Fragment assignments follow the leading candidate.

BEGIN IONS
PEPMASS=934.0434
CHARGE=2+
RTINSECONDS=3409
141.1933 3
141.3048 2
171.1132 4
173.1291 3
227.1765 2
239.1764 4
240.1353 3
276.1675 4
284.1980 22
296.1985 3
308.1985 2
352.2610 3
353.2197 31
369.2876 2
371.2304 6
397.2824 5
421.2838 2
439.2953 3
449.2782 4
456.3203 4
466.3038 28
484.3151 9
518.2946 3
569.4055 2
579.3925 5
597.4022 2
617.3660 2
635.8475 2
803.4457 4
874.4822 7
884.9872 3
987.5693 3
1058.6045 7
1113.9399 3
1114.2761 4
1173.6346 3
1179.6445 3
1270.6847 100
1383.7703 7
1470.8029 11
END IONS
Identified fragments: 276.1675 y2 +TR | 518.2946 y4 +LE | 617.3660 y5 +V | 803.4457 y6 +W | 874.4822 y7 +A | 987.5693 y8 +I | 1058.6045 y9 +A | 1173.6346 y10 +D | 1270.6847 y11 +P | 635.8475 y11++ | 1383.7703 y12 +I | 1470.8029 y13 +S | 171.1132 b2 +GL | 284.1980 b3 +L | 397.2824 b4 +L | 484.3151 b5 +S | 597.4022 b6 +I | 466.3038 b5-H2O | 579.3925 b6-H2O | 369.2876 a4 | 456.3203 a5 | 569.4055 a6 | 227.1765 internal-LL
Candidate: GLLLSIPDAIAWVLETR
Estimated probability: 0.99
Chemical formula: C87H143N21O24
Monoisotopic mass: 1866.0615 Da
Error: +5.8 ppm
Backbone bonds with an ion: 13 of 16
Taxon: Nitratidesulfovibrio vulgaris

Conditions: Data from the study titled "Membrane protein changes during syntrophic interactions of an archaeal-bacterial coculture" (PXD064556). The study's record names Nitratidesulfovibrio vulgaris str. Hildenborough and Methanococcus maripaludis S2. Sample conditions: material: whole cells; medium: CCMA medium, anaerobic, 37 °C; time: stationary phase. Enzyme: trypsin. Mass spectrometer: Orbitrap Exploris 480. Fragmentation method: HCD.